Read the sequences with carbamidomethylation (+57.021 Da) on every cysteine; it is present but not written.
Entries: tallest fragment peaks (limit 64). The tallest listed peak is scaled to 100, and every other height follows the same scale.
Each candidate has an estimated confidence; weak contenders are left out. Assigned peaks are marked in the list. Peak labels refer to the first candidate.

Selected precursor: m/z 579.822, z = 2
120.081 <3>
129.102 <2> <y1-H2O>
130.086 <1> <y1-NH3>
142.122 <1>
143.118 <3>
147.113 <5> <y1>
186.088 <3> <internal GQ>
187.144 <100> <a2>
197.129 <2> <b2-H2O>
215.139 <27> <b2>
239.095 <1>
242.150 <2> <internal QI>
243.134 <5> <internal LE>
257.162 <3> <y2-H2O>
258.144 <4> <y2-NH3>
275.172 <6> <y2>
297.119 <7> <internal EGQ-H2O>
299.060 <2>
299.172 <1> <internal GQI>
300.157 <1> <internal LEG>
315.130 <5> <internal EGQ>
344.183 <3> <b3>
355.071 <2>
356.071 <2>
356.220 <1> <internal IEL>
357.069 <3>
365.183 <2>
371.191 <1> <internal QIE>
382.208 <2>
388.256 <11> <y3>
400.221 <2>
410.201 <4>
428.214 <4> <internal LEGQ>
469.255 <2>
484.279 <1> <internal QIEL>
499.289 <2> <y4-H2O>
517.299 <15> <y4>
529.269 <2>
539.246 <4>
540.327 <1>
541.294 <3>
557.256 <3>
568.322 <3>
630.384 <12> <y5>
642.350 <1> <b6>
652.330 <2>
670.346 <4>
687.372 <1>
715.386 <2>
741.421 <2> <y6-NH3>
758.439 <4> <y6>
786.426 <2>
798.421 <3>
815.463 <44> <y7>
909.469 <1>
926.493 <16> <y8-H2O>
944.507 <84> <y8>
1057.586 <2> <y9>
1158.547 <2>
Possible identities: {"TLEGQIELQK": "secure, 99%"}
Mods: none; Calculated monoisotopic mass: 1157.6292 Da; Intensity explained: 86%; Bond coverage: 9 of 9; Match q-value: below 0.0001; Precursor neutral mass: 1157.629 Da

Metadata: Organisms in this study: Spodoptera frugiperda and Trichoplusia ni. Experimental condition: strain: High Five; material: cells; extract: tryptic peptides, high pH reversed-phase prefractionated; method: MaxQuant Andromeda peak list, HCD FTMS. The proteins had been digested by trypsin. The peak lists were processed by MaxQuant, which moves fragments of known charge to their 1+ m/z.